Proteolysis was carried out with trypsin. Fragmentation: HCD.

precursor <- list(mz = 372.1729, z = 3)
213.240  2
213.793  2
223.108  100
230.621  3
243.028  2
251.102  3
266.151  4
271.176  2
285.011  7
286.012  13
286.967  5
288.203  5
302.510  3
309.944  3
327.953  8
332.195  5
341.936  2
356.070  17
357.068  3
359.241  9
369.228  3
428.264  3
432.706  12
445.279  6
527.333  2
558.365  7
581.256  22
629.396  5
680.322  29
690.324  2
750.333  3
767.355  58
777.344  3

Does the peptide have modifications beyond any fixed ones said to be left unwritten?
Yes, modified as follows: cysteinylation on C6.

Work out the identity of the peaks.
223.108: a2 | 767.355: y6 | 680.322: y5 | 581.256: y4 | 432.706: y7 2+ | 359.241: y3 | 288.203: y2 | 750.333: y6-NH3 | 251.102: b2 | 271.176: y2-NH3

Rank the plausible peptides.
{"SYPSVC[+119.0041]ALR": 0.90}